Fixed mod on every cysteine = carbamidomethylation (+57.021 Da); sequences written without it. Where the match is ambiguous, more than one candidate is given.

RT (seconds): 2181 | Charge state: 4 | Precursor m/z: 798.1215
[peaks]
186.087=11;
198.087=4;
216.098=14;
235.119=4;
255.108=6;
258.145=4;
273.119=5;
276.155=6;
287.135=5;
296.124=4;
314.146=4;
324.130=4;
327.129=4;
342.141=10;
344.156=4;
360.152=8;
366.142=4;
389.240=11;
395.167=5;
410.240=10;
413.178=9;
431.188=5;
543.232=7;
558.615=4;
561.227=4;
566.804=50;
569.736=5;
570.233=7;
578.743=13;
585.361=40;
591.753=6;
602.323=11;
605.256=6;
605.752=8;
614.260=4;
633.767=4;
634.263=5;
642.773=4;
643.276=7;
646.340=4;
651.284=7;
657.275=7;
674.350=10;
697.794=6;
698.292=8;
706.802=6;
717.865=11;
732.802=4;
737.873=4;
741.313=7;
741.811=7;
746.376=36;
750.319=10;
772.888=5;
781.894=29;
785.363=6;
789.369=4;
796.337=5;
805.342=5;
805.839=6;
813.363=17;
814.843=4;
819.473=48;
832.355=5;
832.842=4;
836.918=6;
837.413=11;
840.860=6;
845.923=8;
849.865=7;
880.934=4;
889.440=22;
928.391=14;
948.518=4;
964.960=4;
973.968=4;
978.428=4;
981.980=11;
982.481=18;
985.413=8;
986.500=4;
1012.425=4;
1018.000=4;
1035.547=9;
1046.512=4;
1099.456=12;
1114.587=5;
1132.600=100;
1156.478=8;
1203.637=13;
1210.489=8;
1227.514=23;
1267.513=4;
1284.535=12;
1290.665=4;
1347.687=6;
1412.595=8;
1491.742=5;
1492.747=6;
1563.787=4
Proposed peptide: GSGFGHNGVDGNGAGQSQAGSGSAPSEPHPVLEK
Conf.: 99%
Modifications: none
Formula: C132H201N43O50
Explained intensity: 85%
Observed mass: 3188.457 Da
Residues whose order the peaks leave open: G1-H6, G8-V9, P28-H29, P30-V31, E33-K34
Assignments: 276.155 [y2]; 389.240 [y3]; 585.361 [y5]; 819.473 [y7]; 410.240 [y7^2+]; 948.518 [y8]; 1035.547 [y9]; 1132.600 [y10]; 566.804 [y10^2+]; 1203.637 [y11]; 602.323 [y11^2+]; 1290.665 [y12]; 1347.687 [y13]; 674.350 [y13^2+]; 717.865 [y14^2+]; 1491.742 [y15]; 746.376 [y15^2+]; 781.894 [y16^2+]; 845.923 [y17^2+]; 889.440 [y18^2+]; 981.980 [y20^2+]; 543.232 [b6]; 657.275 [b7]; 813.363 [b9]; 928.391 [b10]; 985.413 [b11]; 1099.456 [b12]; 1156.478 [b13]; 578.743 [b13^2+]; 1227.514 [b14]; 614.260 [b14^2+]; 1284.535 [b15]; 642.773 [b15^2+]; 1412.595 [b16]; 706.802 [b16^2+]; 750.319 [b17^2+]; 849.865 [b19^2+]; 258.145 [y2-18]; 1114.587 [y10-18]; 772.888 [y16-18^2+]; 836.918 [y17-18^2+]; 837.413 [y17-17^2+]; 880.934 [y18-17^2+]; 796.337 [b9-17]; 569.736 [b13-18^2+]; 570.233 [b13-17^2+]; 1210.489 [b14-17]; 605.256 [b14-18^2+]; 605.752 [b14-17^2+]; 1267.513 [b15-17]; 633.767 [b15-18^2+]; 634.263 [b15-17^2+]; 697.794 [b16-18^2+]; 698.292 [b16-17^2+]; 741.313 [b17-18^2+]; 741.811 [b17-17^2+]; 805.342 [b18-18^2+]; 805.839 [b18-17^2+]; 840.860 [b19-18^2+]; 186.087 [internal GQ]; 198.087 [internal QS-18]; 216.098 [internal QS]; 235.119 [internal PH]; 255.108 [internal GQS-18]; 273.119 [internal GQS]; 287.135 [internal SQA]; 314.146 [internal GAGQ]; 344.156 [internal QSQ]; 643.276 [b15^2+ isotope]; 982.481 [y20^2+ isotope]; 1492.747 [y15 isotope]

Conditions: Organism of origin: Cricetulus griseus. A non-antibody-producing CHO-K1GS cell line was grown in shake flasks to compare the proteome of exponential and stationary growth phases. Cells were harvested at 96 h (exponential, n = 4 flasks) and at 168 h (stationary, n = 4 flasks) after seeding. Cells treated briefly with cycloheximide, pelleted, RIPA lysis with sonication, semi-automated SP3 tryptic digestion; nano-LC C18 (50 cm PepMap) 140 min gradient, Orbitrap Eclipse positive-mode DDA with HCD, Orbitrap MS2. The sample: strain: CHO-K1GS (non-antibody producing); material: cell pellet; medium: CD FortiCHO with 4 mM L-glutamine; treatment: cycloheximide before harvest; dose: 100 µg/ml for 5 min; time: 96 h (exponential phase). Proteins were subjected to digestion with trypsin. Note that the data were acquired on Orbitrap Eclipse with HCD fragmentation.